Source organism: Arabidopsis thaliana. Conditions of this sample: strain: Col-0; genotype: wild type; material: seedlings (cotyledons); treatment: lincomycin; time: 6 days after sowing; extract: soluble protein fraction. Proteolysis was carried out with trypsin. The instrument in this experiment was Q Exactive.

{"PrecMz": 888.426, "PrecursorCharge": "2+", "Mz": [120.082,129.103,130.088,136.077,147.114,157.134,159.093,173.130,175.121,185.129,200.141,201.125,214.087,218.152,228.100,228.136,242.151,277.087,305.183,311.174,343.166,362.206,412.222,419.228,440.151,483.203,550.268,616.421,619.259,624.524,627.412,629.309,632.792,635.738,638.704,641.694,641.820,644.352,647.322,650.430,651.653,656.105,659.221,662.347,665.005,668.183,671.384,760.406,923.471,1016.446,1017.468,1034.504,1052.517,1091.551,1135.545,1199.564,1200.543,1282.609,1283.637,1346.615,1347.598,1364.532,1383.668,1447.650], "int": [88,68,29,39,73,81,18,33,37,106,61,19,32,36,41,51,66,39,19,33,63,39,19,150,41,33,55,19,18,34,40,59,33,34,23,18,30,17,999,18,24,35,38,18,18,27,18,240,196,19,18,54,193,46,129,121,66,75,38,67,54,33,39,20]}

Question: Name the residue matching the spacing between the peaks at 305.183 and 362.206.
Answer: Delta = 57.023; match: glycine (G) (residue mass 57.021).

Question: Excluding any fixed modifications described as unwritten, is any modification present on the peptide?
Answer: Yes, oxidation on M7.

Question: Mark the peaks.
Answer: 147.11 is y1 +K, 218.15 is y2 +A, 305.18 is y3 +S, 362.21 is y4 +G, 419.23 is y5 +G, 550.27 is y6 +M, 647.32 is y7 +P, 760.41 is y8 +L, 923.47 is y9 +Y, 1052.52 is y10 +E, 1199.56 is y11 +M(ox), 1346.62 is y12 +F, 185.13 is b2 +LA, 242.15 is b3 +G, 1016.45 is b9, 129.10 is y1-H2O, 130.09 is y1-NH3, 200.14 is y2-H2O, 201.13 is y2-NH3, 629.31 is y7-H2O, 1034.50 is y10-H2O, 1135.55 is y11-CH4SO, 1383.67 is y13-CH4SO, 311.17 is b4-H2O, 412.22 is b5-H2O, 157.13 is a2, 277.09 is int(M(ox)E), 440.15 is int(M(ox)EY), 120.08 is immonium F, 136.08 is immonium Y

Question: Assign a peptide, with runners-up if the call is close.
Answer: LAGSTFM(ox)EYLPMGGSAK
Confidence: firm, 99%
Close rivals: -

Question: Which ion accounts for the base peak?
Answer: The peak at m/z 647.322 comes from y7, that is, the last 7 residues (PMGGSAK), charge 1+.